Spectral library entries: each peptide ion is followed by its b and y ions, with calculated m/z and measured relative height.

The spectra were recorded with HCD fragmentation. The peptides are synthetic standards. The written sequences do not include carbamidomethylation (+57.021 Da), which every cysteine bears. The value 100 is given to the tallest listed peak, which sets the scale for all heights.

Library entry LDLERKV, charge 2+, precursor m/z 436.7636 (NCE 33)
{118.09, 8%} = y1
{229.12, 22%} = b2
{246.18, 7%} = y2
{322.71, 16%} = y5++
{380.22, 12%} = y6++
{402.28, 16%} = y3
{531.32, 34%} = y4
{644.41, 73%} = y5
{755.44, 2%} = b6
{759.44, 100%} = y6

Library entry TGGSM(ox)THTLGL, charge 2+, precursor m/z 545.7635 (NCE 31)
{132.10, 32%} = y1
{159.08, 80%} = b2
{189.12, 100%} = y2
{216.10, 29%} = b3
{302.21, 11%} = y3
{303.13, 7%} = b4
{344.64, 7%} = b7++
{394.70, 4%} = y7++
{395.16, 31%} = b8++
{403.26, 7%} = y4
{438.22, 23%} = y8++
{451.71, 9%} = b9++
{466.73, 15%} = y9++
{480.22, 13%} = b10++
{495.24, 21%} = y10++
{540.31, 21%} = y5
{641.36, 19%} = y6
{688.27, 17%} = b7
{788.40, 23%} = y7
{789.32, 24%} = b8
{875.43, 21%} = y8
{902.40, 27%} = b9
{932.45, 50%} = y9
{959.43, 18%} = b10
{989.47, 36%} = y10

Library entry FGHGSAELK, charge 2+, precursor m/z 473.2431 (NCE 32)
{147.11, 50%} = y1
{205.10, 5%} = b2
{260.20, 63%} = y2
{342.16, 26%} = b3
{343.65, 2%} = b7++
{371.20, 100%} = y7++
{389.24, 2%} = y3
{399.18, 6%} = b4
{399.71, 48%} = y8++
{460.28, 3%} = y4
{486.21, 4%} = b5
{547.31, 9%} = y5
{557.25, 9%} = b6
{604.33, 64%} = y6
{686.29, 43%} = b7
{741.39, 11%} = y7
{798.41, 9%} = y8
{799.37, 9%} = b8

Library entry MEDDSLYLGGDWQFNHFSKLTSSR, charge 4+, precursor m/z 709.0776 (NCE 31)
{175.12, 6%} = y1
{261.09, 18%} = b2
{262.15, 2%} = y2
{349.18, 4%} = y3
{376.12, 6%} = b3
{450.23, 14%} = y4
{491.14, 7%} = b4
{531.79, 5%} = y9++
{546.61, 3%} = y13+++
{563.31, 12%} = y5
{578.18, 6%} = b5
{584.95, 2%} = y14+++
{588.81, 7%} = y10++
{603.96, 3%} = y15+++
{622.97, 11%} = y16+++
{660.66, 4%} = y17+++
{662.34, 18%} = y11++
{691.26, 14%} = b6
{691.41, 4%} = y6
{715.02, 2%} = y18+++
{726.37, 11%} = y12++
{778.44, 13%} = y7
{819.41, 31%} = y13++
{854.32, 9%} = b7
{876.93, 8%} = y14++
{905.44, 20%} = y15++
{933.95, 100%} = y16++
{990.49, 35%} = y17++
{1062.57, 9%} = y9
{1072.02, 16%} = y18++
{1128.56, 2%} = y19++
{1176.61, 7%} = y10
{1323.68, 6%} = y11
{1451.74, 1%} = y12